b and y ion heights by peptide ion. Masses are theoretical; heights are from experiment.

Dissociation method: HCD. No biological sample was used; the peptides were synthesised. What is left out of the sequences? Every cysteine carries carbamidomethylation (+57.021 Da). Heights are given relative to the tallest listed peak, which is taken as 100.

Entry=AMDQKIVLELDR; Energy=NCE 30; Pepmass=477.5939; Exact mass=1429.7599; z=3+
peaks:
> 645.357/100 y5
> 744.425/83 y6
> 532.273/78 y4
> 857.509/52 y7
> 175.119/42 y1
> 403.230/42 y3
> 614.848/40 y10^2+
> 687.349/39 b6
> 786.418/20 b7
> 574.265/18 b5
> 203.085/17 b2
> 493.306/17 y8^2+
> 985.604/14 y8
> 290.146/13 y2
> 680.369/12 y11^2+
> 323.182/8 y5^2+
> 446.170/8 b4
> 557.335/8 y9^2+
> 318.112/3 b3
> 899.502/3 b8

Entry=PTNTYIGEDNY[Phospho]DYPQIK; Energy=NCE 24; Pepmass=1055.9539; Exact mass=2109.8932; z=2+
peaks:
> 1421.562/100 y11
> 485.308/80 y4
> 690.346/51 b6
> 648.372/42 y5
> 577.262/41 b5
> 1534.646/40 y12
> 1235.498/21 y9
> 1626.600/21 b13
> 414.198/19 b4
> 1463.536/19 b12
> 1120.471/15 y8
> 313.151/9 b3
> 991.437/7 b9
> 1697.709/7 y13
> 876.410/6 b8
> 956.904/5 y15^2+

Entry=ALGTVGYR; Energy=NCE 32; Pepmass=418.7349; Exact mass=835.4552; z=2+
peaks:
> 652.341/100 y6
> 595.320/21 y5
> 395.204/17 y3
> 494.272/16 y4
> 185.128/13 b2
> 175.119/7 y1
> 242.150/3 b3
> 765.425/3 y7
> 338.182/2 y2

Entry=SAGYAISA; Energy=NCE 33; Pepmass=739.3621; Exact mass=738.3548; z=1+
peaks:
> 450.198/100 b5
> 379.161/47 b4
> 216.098/38 b3
> 177.087/29 y2
> 159.076/17 b2
> 563.282/12 b6
> 290.171/8 y3

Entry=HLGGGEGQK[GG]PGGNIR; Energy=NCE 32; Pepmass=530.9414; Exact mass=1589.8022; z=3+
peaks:
> 613.342/100 y6
> 307.174/20 y6^2+
> 736.337/16 b8
> 516.289/11 y5
> 251.150/10 b2
> 428.243/6 y7^2+
> 489.741/6 b9^2+
> 551.257/6 b6
> 608.279/5 b7
> 855.480/4 y7
> 978.475/4 b9
> 175.119/2 y1
> 422.215/2 b5
> 459.267/2 y4
> 613.815/2 y11^2+
> 670.837/2 y13^2+
> 308.172/1 b3

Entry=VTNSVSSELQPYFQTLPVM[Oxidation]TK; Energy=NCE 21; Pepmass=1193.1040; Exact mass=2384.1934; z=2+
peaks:
> 591.317/100 y5
> 1340.692/92 y11
> 1045.516/51 b10
> 1468.750/20 y12
> 917.457/17 b9
> 1794.891/16 b16
> 1581.834/11 y13
> 804.373/9 b8
> 805.449/9 y7
> 501.267/8 b5
> 899.458/8 y15^2+
> 933.507/8 y8
> 704.401/7 y6
> 1080.576/7 y9
> 1452.701/7 b13
> 1884.941/7 y16
> 395.196/5 y3
> 402.198/4 b4
> 1305.632/4 b12
> 1681.807/4 b15
> 1797.909/4 y15
> 248.160/3 y2
> 588.299/3 b6
> 1580.759/3 b14
> 675.331/2 b7
> 992.508/2 y17^2+
> 1093.046/2 y19^2+
> 1142.569/2 b11
> 1243.639/2 y10
> 1710.877/2 y14
> 1143.570/1 y20^2+

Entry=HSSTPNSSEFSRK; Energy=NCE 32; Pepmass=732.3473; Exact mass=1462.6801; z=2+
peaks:
> 225.098/100 b2
> 1051.517/77 y9
> 1239.596/73 y11
> 1326.628/63 y12
> 659.295/31 b12^2+
> 413.178/23 b4
> 1152.564/22 y10
> 663.818/16 y12^2+
> 312.130/13 b3
> 526.262/11 y9^2+
> 927.380/11 b9
> 147.113/10 y1
> 954.464/9 y8

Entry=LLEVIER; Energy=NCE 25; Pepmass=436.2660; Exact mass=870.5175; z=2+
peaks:
> 645.357/100 y5
> 227.175/27 b2
> 516.314/23 y4
> 758.441/17 y6
> 417.246/12 y3
> 356.218/6 b3
> 175.119/4 y1
> 304.162/4 y2
> 379.724/2 y6^2+
> 455.286/1 b4

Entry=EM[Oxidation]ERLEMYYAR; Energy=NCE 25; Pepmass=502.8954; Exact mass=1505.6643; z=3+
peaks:
> 572.283/100 y4
> 409.219/78 y3
> 703.323/34 y5
> 615.800/24 y9^2+
> 246.156/22 y2
> 286.645/12 y4^2+
> 689.318/12 y10^2+
> 551.279/9 y8^2+
> 175.119/7 y1
> 352.165/6 y5^2+
> 832.366/6 y6
> 205.113/5 y3^2+
> 277.085/5 b2
> 804.356/5 b6
> 675.313/3 b5
> 935.396/3 b7
> 402.681/2 b6^2+
> 468.202/2 b7^2+
> 338.160/1 b5^2+

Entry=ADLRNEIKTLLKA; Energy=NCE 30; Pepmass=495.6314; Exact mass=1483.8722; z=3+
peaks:
> 699.342/100 b6
> 812.426/74 b7
> 545.366/49 y5
> 218.150/39 y2
> 393.776/34 y7^2+
> 577.830/32 b10^2+
> 634.372/32 b11^2+
> 673.461/32 y6
> 521.288/26 b9^2+
> 707.425/18 y12^2+
> 940.521/18 b8
> 350.175/17 b6^2+
> 331.234/16 y3
> 337.234/13 y6^2+
> 187.071/10 b2
> 444.318/10 y4
> 698.420/10 b12^2+
> 570.299/8 b5
> 649.911/8 y11^2+
> 456.257/6 b4
> 593.369/5 y10^2+
> 1154.653/5 b10
> 273.186/4 y5^2+

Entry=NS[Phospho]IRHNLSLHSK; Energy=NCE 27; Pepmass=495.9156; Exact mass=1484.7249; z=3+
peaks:
> 571.320/100 y5
> 602.849/37 y10^2+
> 234.145/36 y2
> 546.307/25 y9^2+
> 684.404/25 y6
> 399.727/19 y7^2+
> 147.113/16 y1
> 798.447/13 y7
> 484.288/12 y4
> 371.204/11 y3
> 686.348/10 y11^2+
> 468.257/8 y8^2+
> 282.049/7 b2
> 626.801/5 b10^2+
> 401.671/4 b6^2+
> 688.293/4 b5